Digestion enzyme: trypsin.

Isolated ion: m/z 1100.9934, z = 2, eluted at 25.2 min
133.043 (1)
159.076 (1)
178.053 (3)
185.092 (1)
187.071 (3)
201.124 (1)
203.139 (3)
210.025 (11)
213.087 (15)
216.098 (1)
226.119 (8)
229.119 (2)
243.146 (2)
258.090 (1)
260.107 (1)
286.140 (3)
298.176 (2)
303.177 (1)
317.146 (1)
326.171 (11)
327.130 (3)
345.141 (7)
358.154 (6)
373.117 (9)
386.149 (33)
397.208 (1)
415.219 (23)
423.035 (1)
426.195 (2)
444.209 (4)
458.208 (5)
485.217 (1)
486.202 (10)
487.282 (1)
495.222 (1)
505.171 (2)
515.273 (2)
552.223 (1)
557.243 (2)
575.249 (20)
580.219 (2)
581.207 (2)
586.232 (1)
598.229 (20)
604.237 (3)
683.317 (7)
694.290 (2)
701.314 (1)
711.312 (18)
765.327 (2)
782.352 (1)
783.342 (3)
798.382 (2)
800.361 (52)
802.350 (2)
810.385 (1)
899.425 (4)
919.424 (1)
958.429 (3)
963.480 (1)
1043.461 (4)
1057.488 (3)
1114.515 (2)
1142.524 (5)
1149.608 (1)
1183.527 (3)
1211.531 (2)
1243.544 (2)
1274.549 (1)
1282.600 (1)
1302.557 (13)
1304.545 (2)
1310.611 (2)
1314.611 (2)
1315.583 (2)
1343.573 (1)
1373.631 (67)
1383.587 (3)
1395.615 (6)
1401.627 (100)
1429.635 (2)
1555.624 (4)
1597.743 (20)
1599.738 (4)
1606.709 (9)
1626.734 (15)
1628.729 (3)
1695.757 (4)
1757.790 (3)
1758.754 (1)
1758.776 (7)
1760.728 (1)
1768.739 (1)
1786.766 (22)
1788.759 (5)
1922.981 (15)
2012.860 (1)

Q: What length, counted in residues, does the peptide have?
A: The peptide has 20 residues.

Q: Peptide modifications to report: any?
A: Yes (carbamidomethylation on C6, carbamidomethylation on C12 and carbamidomethylation on C16).

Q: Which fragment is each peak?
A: [(1401.627, "b(13)"), (1373.631, "a(13)"), (800.361, "y(7)"), (386.149, "int(PQC[Carbamidomethyl])"), (415.219, "y(4)"), (1786.766, "b(16)"), (575.249, "y(5)"), (598.229, "int(PQC[Carbamidomethyl]PD)"), (1597.743, "y(14)"), (711.312, "int(PQC[Carbamidomethyl]PDI)"), (1626.734, "b(15)"), (213.087, "int(PD)"), (1302.557, "b(12)"), (326.171, "int(PDI)"), (486.202, "int(EVC[Carbamidomethyl]P)"), (373.117, "int(C[Carbamidomethyl]PD)"), (226.119, "int(PQ)"), (345.141, "b(4)"), (1758.776, "a(16)"), (1142.524, "b(11)"), (444.209, "b(5)"), (899.425, "y(8)"), (1043.461, "b(10)"), (1757.790, "y(15)"), (203.139, "y(2)"), (187.071, "int(GE)"), (783.342, "y(7)-NH3"), (604.237, "b(6)"), (286.140, "int(GEV)"), (327.130, "b(4)-H2O"), (557.243, "y(5)-H2O"), (229.119, "int(EV)"), (426.195, "b(5)-H2O"), (515.273, "int(RVC[Carbamidomethyl]V)"), (216.098, "b(3)"), (782.352, "y(7)-H2O"), (133.043, "C(cam) immonium"), (185.092, "int(PD-CO)"), (159.076, "b(2)"), (397.208, "y(4)-H2O"), (317.146, "a(4)"), (260.107, "int(VC[Carbamidomethyl])"), (201.124, "int(EV-CO)"), (586.232, "b(6)-H2O"), (485.217, "int(C[Carbamidomethyl]VPQ)"), (1768.739, "b(16)-H2O"), (258.090, "int(C[Carbamidomethyl]P)"), (701.314, "b(13)(2+)")]

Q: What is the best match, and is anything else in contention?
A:
  SAGEVC[Carbamidomethyl]PADRVC[Carbamidomethyl]VPQC[Carbamidomethyl]PDIA | 0.99

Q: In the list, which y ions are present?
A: y2, y4, y5, y7, y8, y14 and y15.

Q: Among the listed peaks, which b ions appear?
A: b2, b3, b4, b5, b6, b10, b11, b12, b13, b15 and b16.